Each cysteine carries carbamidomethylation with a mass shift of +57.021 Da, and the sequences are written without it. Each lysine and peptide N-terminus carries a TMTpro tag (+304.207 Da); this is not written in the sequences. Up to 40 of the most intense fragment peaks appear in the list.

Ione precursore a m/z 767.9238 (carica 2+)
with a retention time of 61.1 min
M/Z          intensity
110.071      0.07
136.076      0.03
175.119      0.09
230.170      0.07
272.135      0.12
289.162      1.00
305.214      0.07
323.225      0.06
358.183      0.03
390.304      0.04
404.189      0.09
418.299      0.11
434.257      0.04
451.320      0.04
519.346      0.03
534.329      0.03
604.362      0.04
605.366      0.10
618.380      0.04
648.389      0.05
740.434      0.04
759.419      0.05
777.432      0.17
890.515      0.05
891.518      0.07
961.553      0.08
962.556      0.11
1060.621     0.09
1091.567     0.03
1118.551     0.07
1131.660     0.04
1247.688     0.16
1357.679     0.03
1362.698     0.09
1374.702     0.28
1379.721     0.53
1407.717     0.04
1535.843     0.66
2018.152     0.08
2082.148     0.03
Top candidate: LTEELAVAN[+0.9840]NR, probability 0.99
Chemical formula: C59[13C]7H112N16[15N]2O23
Precursor mass error: +0.5 ppm
Matched intensity: 42%
Cleavages seen: 10 of 10
Organism: Rattus norvegicus
Observed mass: 1533.833 Da
Order not fixed by the main ion series: none
Marked peaks:
175.119 y1
272.135 y2-NH3
289.162 y2
305.214 intact tag
390.304 a1
404.189 y3
418.299 b1
519.346 b2
648.389 b3
777.432 b4
890.515 b5
961.553 b6
1060.621 b7
1131.660 b8

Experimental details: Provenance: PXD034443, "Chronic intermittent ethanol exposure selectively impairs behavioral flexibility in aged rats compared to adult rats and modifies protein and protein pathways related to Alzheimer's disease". The biological material was derived from Rattus norvegicus. The sample: material: hippocampus; time: young adult (8 weeks old at start); tmt mix: ethanol gavage and water gavage rats; fraction: 16. enzyme=trypsin. MS used: Q Exactive HF.